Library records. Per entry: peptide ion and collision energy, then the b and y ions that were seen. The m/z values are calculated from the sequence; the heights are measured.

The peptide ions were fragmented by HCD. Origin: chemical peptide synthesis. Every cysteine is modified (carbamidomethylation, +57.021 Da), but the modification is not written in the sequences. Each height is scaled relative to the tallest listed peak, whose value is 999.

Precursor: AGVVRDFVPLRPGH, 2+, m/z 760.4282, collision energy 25
156.077|351 = y1;
228.134|89 = b3;
310.151|288 = y3;
483.304|150 = b5;
598.331|354 = b6;
605.856|999 = b11^2+;
676.389|408 = y6;
682.893|137 = b13^2+;
844.468|211 = b8;
922.526|325 = y8;
1037.553|175 = y9

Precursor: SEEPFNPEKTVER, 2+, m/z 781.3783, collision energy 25
175.119|74 = y1;
217.082|161 = b2;
346.124|67 = b3;
403.230|24 = y3;
443.177|24 = b4;
486.759|46 = y8^2+;
504.278|51 = y4;
590.246|34 = b5;
608.820|999 = y10^2+;
632.373|62 = y5;
673.341|381 = y11^2+;
704.289|85 = b6;
737.862|29 = y12^2+;
761.415|21 = y6;
858.468|385 = y7;
930.384|26 = b8;
972.511|109 = y8;
1119.579|32 = y9;
1159.527|18 = b10;
1216.632|182 = y10;
1258.595|18 = b11;
1345.675|32 = y11;
1387.638|39 = b12

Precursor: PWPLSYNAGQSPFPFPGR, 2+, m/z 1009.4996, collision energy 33
175.119|450 = y1;
284.139|999 = b2;
329.193|708 = y3;
573.314|457 = y5;
720.383|170 = y6;
817.436|476 = y7;
867.934|194 = y16^2+;
904.468|261 = y8;
1089.548|596 = y10;
1160.585|203 = y11;
1274.628|236 = y12;
1524.723|245 = y14

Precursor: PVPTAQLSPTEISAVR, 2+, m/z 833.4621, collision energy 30
175.119|45 = y1;
197.128|155 = b2;
274.187|12 = y2;
294.181|11 = b3;
345.224|19 = y3;
395.229|26 = b4;
432.257|52 = y4;
436.745|6 = y8^2+;
466.266|48 = b5;
545.341|55 = y5;
594.325|51 = b6;
636.351|12 = y12^2+;
674.383|12 = y6;
707.409|43 = b7;
735.402|999 = y14^2+;
775.431|21 = y7;
784.936|41 = y15^2+;
794.441|24 = b8;
872.484|546 = y8;
959.516|660 = y9;
1072.600|296 = y10;
1200.658|166 = y11;
1271.695|135 = y12;
1372.743|52 = y13;
1469.796|163 = y14

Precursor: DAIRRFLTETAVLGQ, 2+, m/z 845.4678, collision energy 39
147.076|456 = y1;
187.071|377 = b2;
204.098|654 = y2;
300.155|77 = b3;
317.182|164 = y3;
416.250|30 = y4;
436.759|31 = b7^2+;
456.257|104 = b4;
487.283|56 = b8^2+;
487.287|56 = y5;
551.804|407 = b9^2+;
588.335|340 = y6;
602.328|525 = b10^2+;
612.358|44 = b5;
637.846|999 = b11^2+;
687.380|540 = b12^2+;
695.894|11 = y12^2+;
743.922|155 = b13^2+;
752.436|14 = y13^2+;
759.426|37 = b6;
772.433|148 = b14^2+;
787.954|418 = y14^2+;
872.510|17 = b7;
1102.600|22 = b9;
1203.648|19 = b10;
1234.679|43 = y11;
1274.685|62 = b11;
1373.754|33 = b12;
1543.859|10 = b14